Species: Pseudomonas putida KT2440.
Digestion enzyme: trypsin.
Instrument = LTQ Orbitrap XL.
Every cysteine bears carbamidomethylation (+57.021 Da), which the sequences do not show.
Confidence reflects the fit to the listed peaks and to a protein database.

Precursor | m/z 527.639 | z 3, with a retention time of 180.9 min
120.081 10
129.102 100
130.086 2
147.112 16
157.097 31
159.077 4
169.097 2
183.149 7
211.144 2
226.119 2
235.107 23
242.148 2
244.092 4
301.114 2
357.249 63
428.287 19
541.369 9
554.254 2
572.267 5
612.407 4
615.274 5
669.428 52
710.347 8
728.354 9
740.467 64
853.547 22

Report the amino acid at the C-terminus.
Lysine (K)

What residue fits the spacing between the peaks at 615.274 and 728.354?
The gap is 113.080, which matches leucine or isoleucine (L/I), residue mass 113.084.

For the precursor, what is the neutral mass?
Subtract 1.00728 from the m/z and multiply the result by 3: 1579.895 Da.

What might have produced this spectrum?
GVSAGDQLIAGALAPIK (99%)

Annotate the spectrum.
y1 147.11 | y3 357.25 | y4 428.29 | y5 541.37 | y6 612.41 | y7 669.43 | y8 740.47 | y9 853.55 | b2 157.10 | b7 615.27 | b8 728.35 | y1-NH3 130.09 | b3-H2O 226.12 | b8-H2O 710.35 | a2 129.10 | internal SA 159.08 | internal AP 169.10 | internal PI-CO 183.15 | internal PI 211.14 | internal QL 242.15 | internal DQ 244.09 | internal GDQ 301.11

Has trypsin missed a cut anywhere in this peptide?
None were missed.

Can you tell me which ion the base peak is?
Peak at m/z 129.102, assigned a2: the first 2 residues (GV), charge 1+, minus CO.